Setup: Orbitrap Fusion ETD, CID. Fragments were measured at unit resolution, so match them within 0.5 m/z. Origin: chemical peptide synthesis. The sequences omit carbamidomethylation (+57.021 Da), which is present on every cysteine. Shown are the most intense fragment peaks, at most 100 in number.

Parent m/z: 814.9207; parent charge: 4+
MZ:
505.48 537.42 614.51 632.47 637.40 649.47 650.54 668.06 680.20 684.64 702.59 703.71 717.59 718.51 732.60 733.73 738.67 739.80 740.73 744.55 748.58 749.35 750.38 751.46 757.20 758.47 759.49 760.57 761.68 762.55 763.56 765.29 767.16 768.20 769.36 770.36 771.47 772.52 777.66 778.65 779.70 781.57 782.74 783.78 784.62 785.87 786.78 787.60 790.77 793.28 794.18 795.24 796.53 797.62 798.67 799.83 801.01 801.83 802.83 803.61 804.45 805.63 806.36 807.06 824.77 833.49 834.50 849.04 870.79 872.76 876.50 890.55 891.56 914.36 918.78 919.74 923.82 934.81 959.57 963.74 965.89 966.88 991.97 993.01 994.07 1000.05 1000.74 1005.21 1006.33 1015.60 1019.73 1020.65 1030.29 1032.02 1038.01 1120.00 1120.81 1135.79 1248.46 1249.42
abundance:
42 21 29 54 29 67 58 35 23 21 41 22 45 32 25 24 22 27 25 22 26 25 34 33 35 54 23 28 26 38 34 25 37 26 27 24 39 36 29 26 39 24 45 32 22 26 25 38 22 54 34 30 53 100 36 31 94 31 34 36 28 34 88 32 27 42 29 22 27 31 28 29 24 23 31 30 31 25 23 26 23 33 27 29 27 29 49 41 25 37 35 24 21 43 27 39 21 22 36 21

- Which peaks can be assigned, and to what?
  649.47 (y5) | 762.55 (y6) | 833.49 (y7) | 1019.73 (y8) | 614.51 (b5) | 668.06 (b13^2) | 717.59 (b14^2) | 767.16 (b15^2) | 824.77 (b16^2) | 918.78 (b18^2) | 1120.00 (b22^2) | 1248.46 (b24^2) | 744.55 (y6-H2O) | 834.50 (y7 iso1) | 1020.65 (y8 iso1)

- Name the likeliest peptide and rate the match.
  HLLHLPGLGAPVEVVDMGGTEDWALCQTLK (99%)

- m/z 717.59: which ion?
  mz=717.59; ion=b14^2; description=the first 14 residues (HLLHLPGLGAPVEV), charge 2+